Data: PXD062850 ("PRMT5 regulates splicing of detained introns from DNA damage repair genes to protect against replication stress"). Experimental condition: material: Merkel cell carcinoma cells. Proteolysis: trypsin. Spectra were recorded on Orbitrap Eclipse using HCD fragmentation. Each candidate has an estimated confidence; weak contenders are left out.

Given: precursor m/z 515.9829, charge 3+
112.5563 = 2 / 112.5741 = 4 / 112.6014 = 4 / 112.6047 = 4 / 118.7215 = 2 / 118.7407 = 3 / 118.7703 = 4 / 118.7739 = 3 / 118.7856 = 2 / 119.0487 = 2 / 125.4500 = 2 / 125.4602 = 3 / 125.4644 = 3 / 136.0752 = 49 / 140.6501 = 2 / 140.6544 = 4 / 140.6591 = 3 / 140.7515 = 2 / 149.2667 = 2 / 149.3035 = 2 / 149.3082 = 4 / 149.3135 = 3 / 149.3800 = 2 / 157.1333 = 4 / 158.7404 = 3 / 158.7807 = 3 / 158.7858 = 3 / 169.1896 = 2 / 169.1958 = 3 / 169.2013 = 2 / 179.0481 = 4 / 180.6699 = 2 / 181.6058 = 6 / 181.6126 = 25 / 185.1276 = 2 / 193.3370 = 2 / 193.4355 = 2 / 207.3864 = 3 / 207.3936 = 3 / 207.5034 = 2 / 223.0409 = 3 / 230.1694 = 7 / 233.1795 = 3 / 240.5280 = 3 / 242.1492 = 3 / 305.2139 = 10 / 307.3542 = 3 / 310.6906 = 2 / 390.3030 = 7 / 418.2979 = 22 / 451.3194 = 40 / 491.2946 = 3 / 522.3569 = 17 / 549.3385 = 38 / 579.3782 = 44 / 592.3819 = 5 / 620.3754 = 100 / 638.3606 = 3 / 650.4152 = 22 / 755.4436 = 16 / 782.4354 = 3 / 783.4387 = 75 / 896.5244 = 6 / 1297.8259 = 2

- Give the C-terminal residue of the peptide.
  K, that is, lysine.

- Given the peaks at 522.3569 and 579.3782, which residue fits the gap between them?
  The observed gap, 57.0213, agrees with the residue mass of glycine (G), 57.0215.

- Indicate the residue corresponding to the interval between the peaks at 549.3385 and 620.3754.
  Between the peaks lies a gap of 71.0369, matching alanine (A), for which the residue mass is 71.0371.

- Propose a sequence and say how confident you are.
  [TMTpro]-LMAYLAGAK[TMTpro]
Conf.: near certain
Also possible: nothing close

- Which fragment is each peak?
  imm. Y = 136.08 | LA-28 internal = 157.13 | LA internal = 185.13 | LAG internal = 242.15 | tag ion = 305.21 | a1 = 390.30 | b1 = 418.30 | y1 = 451.32 | y2 = 522.36 | b2 = 549.34 | y3 = 579.38 | a3 = 592.38 | b3 = 620.38 | y4 = 650.42 | a4 = 755.44 | b4 = 783.44 | b5 = 896.52

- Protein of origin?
  PAX-interacting protein 1 (PAXIP1, Q6ZW49), residues 726 to 734.

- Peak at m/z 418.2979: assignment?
  m/z 418.2979 is identified as b1, representing the first residue (L), charge 1+.

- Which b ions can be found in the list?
  b1, b2, b3, b4 and b5.